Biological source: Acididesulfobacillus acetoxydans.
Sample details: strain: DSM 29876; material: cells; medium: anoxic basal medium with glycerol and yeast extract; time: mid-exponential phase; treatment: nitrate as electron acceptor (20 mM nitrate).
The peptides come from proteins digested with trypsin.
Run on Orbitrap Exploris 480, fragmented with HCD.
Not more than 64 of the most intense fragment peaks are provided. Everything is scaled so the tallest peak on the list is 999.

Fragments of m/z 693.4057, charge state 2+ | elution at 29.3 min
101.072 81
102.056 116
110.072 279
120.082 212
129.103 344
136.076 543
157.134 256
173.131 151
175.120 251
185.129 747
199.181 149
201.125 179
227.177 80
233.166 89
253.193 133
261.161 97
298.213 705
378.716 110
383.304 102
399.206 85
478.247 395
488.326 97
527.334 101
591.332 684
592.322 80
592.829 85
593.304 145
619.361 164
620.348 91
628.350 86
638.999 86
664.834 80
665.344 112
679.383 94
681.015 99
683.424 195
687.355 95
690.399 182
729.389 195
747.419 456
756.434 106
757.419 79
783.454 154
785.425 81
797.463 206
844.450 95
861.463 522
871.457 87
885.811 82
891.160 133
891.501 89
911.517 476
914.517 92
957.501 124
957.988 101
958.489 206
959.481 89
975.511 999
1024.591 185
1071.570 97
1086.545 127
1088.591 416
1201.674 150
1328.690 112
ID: IALLNNGVLGM[+15.9949]VR
Estimated confidence: secure
Modifications: oxidation on M11
Elemental formula: C60H108N18O17S
Monoisotopic mass: 1384.7861 Da
Precursor error: +7.8 ppm
Matched intensity: 56%
Source protein: Acetolactate synthase (DEACI_2331, A0A8S0WP40)
Organism: Acididesulfobacillus acetoxydans
Stretches of unproven order: I1-A2, G10-V12
Fragment annotation:
175.120  y1
478.247  y4
591.332  y5
690.399  y6
747.419  y7
861.463  y8
975.511  y9
1088.591  y10
1201.674  y11
185.129  b2
298.213  b3
527.334  y5-CH4SO
683.424  y7-CH4SO
797.463  y8-CH4SO
958.489  y9-NH3
1024.591  y10-CH4SO
1071.570  y10-NH3
592.829  y11-NH3 2+
628.350  y12-NH3 2+
679.383  b7-NH3
157.134  a2
199.181  internal-LL-CO
227.177  internal-LL